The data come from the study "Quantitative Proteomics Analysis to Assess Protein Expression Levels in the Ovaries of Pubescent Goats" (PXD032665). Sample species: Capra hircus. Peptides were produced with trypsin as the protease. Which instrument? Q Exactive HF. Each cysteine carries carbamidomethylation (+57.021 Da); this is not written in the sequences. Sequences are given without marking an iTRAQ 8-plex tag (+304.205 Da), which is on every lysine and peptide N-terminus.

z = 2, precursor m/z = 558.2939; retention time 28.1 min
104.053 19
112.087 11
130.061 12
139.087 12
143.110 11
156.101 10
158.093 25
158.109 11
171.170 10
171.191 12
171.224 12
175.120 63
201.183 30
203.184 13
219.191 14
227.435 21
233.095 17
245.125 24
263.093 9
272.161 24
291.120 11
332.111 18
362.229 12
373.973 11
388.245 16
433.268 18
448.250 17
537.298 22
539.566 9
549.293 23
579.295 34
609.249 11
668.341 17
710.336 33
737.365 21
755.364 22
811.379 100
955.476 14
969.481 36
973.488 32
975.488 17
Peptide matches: {"TMMSVSR": "95%"}
Modifications: only the fixed ones
Error: -4.4 ppm
Explained intensity: 39%
Bonds covered: 5 of 6
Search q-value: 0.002
Order taken from the database: V5-S6
Fragment annotation:
- 175.12: y1
- 448.25: y4
- 579.30: y5
- 710.34: y6
- 537.30: b2
- 668.34: b3
- 755.36: b4
- 158.09: y1-NH3
- 245.13: y2-NH3
- 737.37: b4-H2O
- 549.29: parent-H2O(2+)
- 104.05: imm M
- 112.09: imm R-NH3